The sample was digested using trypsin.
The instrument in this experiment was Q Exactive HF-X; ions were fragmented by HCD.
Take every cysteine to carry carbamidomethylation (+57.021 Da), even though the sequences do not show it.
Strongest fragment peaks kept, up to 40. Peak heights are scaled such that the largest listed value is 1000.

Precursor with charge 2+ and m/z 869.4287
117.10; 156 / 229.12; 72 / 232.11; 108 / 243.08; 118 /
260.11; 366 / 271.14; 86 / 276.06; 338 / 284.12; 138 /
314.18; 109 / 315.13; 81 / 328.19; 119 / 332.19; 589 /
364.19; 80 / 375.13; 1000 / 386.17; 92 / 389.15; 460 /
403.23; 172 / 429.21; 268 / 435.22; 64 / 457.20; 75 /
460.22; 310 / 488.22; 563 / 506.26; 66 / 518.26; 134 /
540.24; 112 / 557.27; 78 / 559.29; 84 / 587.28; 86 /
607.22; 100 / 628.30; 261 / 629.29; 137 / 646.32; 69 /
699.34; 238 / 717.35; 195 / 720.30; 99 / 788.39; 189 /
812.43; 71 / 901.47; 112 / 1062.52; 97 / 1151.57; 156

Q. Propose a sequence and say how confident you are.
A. {"VCDLVSYIAAQDAK(+114.04)A": "99%"}

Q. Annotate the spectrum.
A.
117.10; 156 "?" / 229.12; 72 "internal-DL" / 232.11; 108 "a2+" / 243.08; 118 "?" /
260.11; 366 "b2+" / 271.14; 86 "internal-AAQ" / 276.06; 338 "internal-CD" / 284.12; 138 "?" /
314.18; 109 "y2-H2O+" / 315.13; 81 "internal-AQD" / 328.19; 119 "internal-DLV" / 332.19; 589 "y2+" /
364.19; 80 "internal-SYI" / 375.13; 1000 "b3+" / 386.17; 92 "internal-AAQD" / 389.15; 460 "internal-CDL" /
403.23; 172 "y3+" / 429.21; 268 "internal-DAK(+114.04)" / 435.22; 64 "internal-SYIA" / 457.20; 75 "?" /
460.22; 310 "a4+" / 488.22; 563 "b4+" / 506.26; 66 "?" / 518.26; 134 "y4+" /
540.24; 112 "?" / 557.27; 78 "?" / 559.29; 84 "a5+" / 587.28; 86 "b5+" /
607.22; 100 "?" / 628.30; 261 "y5-H2O+" / 629.29; 137 "y5-NH3+" / 646.32; 69 "y5+" /
699.34; 238 "y6-H2O+" / 717.35; 195 "y6+" / 720.30; 99 "?" / 788.39; 189 "y7+" /
812.43; 71 "?" / 901.47; 112 "y8+" / 1062.52; 97 "?" / 1151.57; 156 "y10+"

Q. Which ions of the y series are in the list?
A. y2, y3, y4, y5, y6, y7, y8 and y10.

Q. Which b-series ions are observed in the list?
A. b2, b3, b4 and b5.